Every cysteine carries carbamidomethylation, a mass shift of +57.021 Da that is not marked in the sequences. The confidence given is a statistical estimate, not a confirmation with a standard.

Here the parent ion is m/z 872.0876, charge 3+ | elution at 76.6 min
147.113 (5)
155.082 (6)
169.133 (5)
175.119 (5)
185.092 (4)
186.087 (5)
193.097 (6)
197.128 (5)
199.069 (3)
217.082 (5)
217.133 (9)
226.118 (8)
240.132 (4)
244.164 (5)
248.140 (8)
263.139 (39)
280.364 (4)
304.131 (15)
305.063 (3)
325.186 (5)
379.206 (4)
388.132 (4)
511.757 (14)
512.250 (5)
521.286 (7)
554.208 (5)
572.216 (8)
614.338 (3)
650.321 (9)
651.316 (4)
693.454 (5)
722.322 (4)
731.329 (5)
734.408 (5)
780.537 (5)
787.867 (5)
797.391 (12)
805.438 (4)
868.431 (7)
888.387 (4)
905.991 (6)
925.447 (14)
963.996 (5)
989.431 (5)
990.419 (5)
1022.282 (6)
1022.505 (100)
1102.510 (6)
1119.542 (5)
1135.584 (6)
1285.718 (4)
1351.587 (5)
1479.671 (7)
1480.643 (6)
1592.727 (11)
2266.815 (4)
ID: QFDVDRSGTIGSSELPGAFEAAGFR
Confidence: 0.90
Molecular formula: C114H172N32O39; Mass error: -1.9 ppm; Share of listed intensity explained: 56%; Bond coverage: 10 of 24; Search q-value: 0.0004; Neutral mass: 2613.241 Da
Peak assignments: 155.082 -> int. PG; 175.119 -> y1; 199.069 -> int. SE-H2O; 217.082 -> int. SE; 226.118 -> int. PGA; 248.140 -> a2; 379.206 -> y3; 511.757 -> y10^2; 521.286 -> y5; 650.321 -> y6; 731.329 -> b14-H2O^2; 787.867 -> b15-H2O^2; 797.391 -> y7; 868.431 -> y8; 888.387 -> b8-NH3; 925.447 -> y9; 989.431 -> b9-NH3; 1022.505 -> y10; 1102.510 -> b10-NH3; 1119.542 -> b10; 1135.584 -> y11; 1479.671 -> b14; 1592.727 -> b15

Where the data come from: The origin of the sample is Bos taurus. Experimental condition: material: anterior pituitary; time: 21 weeks of age. Proteolytic enzyme: trypsin. How were the spectra acquired? On Q Exactive HF, using HCD.